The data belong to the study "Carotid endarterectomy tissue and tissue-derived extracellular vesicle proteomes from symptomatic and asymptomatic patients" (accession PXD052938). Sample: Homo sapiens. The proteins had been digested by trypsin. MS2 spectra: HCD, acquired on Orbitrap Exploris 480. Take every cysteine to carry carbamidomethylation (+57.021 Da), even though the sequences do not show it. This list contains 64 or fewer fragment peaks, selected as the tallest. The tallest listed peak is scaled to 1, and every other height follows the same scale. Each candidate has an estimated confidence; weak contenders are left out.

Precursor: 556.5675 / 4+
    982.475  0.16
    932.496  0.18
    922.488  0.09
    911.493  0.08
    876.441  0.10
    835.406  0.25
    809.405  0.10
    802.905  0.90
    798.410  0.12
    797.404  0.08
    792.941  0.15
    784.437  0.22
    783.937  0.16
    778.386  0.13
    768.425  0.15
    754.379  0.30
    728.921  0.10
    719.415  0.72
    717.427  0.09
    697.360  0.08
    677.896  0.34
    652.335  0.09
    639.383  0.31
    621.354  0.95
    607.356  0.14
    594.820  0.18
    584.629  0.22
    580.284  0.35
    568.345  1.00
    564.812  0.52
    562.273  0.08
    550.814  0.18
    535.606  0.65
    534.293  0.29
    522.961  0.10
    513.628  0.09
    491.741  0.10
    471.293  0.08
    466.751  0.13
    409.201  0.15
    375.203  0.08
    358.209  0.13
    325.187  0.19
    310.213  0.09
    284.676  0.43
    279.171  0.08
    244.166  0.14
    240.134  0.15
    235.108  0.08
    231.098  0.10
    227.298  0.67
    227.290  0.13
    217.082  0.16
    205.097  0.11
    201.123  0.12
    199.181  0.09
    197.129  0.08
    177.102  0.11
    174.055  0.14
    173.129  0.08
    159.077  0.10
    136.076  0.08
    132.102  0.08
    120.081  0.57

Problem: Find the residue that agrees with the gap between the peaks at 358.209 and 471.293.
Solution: The separation is 113.084, consistent with leucine or isoleucine (L/I) at residue mass 113.084.

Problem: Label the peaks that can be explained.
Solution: {"y2+ +PK": 244.166, "y3+ +N": 358.209, "y4+ +L": 471.293, "y5+ +P": 568.345, "y5++": 284.676, "y6+ +A": 639.383, "y7+ +E": 768.425, "b8+": 932.496, "b8++": 466.751, "b10++ +PV": 564.812, "b11++ +L": 621.354, "b12++ +L": 677.896, "b14++ +TE": 792.941, "b6-NH3++": 325.187, "b13-H2O++": 719.415, "b14-H2O++": 783.937, "internal PV": 197.129, "internal TE": 231.098, "internal PVL": 310.213, "b14-H2O++ isotope": 784.437}

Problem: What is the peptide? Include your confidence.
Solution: LRVAPEEHPVLLTEAPLNPK [almost certain, 99%]

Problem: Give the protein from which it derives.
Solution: Actin, cytoplasmic 2 (ACTG1, P63261), residues 94 to 113 (not unique: other genes encoding it, 1).

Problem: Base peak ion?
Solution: The ion y5+ accounts for m/z 568.345: the last 5 residues (PLNPK), charge 1+.

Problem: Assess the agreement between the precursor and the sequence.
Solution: Theoretical m/z 556.5679; mass error -0.6 ppm.

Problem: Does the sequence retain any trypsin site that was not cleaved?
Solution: 1, located after R2.